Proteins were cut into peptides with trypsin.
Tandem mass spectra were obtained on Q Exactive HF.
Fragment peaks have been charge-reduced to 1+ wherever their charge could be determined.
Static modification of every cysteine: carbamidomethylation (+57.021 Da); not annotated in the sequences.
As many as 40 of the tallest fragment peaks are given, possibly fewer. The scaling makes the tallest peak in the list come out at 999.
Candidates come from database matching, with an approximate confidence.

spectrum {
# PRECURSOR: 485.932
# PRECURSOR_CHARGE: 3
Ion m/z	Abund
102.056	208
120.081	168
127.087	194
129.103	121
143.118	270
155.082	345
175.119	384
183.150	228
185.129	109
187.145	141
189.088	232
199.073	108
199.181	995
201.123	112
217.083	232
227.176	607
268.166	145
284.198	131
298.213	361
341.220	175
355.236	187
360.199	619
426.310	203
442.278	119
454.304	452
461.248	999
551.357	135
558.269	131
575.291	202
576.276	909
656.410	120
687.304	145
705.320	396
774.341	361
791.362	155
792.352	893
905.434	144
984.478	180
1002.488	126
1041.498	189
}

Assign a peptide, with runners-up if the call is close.
LLAVGPLSEN[+0.9840]TGQR (98%)

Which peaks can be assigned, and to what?
- y4, 461.248
- a2, 199.181
- y5, 576.276
- y7, 792.352
- y3, 360.199
- b2, 227.176
- b5, 454.304
- y6, 705.320
- y1, 175.119
- b3, 298.213
- y7-18, 774.341
- internal GP, 155.082
- internal SE-28, 189.088
- internal SE, 217.083
- E immonium, 102.056
- a5, 426.310
- internal GP-28, 127.087
- y10-18, 1041.498
- y9-18, 984.478
- internal LAVG, 341.220
- y6-18, 687.304
- internal GPL, 268.166
- y8, 905.434
- b6, 551.357
- internal LAV, 284.198
- y5-18, 558.269
- y9, 1002.488
- internal LS, 201.123
- internal LA, 185.129
- internal SE-18, 199.073

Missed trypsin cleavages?
No site was missed.

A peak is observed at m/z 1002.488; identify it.
The peak at m/z 1002.488 is assigned to y9, which represents the last 9 residues (PLSENTGQR), charge 1+.

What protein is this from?
Pyruvate carboxylase (SMACR_05967, A0A8S8ZUM7), residues 1031 to 1044.